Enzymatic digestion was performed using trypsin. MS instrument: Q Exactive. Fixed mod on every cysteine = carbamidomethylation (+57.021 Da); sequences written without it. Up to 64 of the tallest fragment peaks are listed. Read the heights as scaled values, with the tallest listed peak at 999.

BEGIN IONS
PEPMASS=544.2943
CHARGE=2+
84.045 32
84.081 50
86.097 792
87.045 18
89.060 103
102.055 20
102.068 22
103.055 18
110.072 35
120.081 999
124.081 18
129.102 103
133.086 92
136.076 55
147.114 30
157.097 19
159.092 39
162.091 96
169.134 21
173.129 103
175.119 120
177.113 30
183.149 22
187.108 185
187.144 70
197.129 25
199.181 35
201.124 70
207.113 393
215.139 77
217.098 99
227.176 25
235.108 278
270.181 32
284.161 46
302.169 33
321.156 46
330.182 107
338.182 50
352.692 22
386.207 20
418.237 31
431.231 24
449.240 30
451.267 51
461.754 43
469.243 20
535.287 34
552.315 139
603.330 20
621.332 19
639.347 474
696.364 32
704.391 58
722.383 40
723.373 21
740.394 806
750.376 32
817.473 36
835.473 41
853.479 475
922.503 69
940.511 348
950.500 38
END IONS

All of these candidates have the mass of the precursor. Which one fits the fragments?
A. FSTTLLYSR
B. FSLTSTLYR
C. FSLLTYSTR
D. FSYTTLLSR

Result: B, FSLTSTLYR. Ion types: b and y; matched: 4 for A, 10 for B, 5 for C and 4 for D.

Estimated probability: 99%
Assignments: 120.08 = F immonium, 740.39 = y6, 86.10 = L/I immonium, 853.48 = y7, 639.35 = y5, 207.11 = a2, 940.51 = y8, 235.11 = b2, 552.32 = y4, 175.12 = y1, 330.18 = b3-18, 173.13 = internal SL-28, 217.10 = b2-18, 215.14 = internal LT, 201.12 = internal SL, 187.14 = internal LT-28, 922.50 = y8-18, 136.08 = Y immonium, 451.27 = y3, 338.18 = y2, 321.16 = y2-17, 284.16 = internal SLT-18, 461.75 = y8-18^2+, 835.47 = y7-18, 722.38 = y6-18, 535.29 = p-18^2+, 302.17 = internal SLT, 418.24 = y7-18^2+, 449.24 = b4, 197.13 = internal LT-18, 431.23 = b4-18, 723.37 = y6-17, 621.33 = y5-18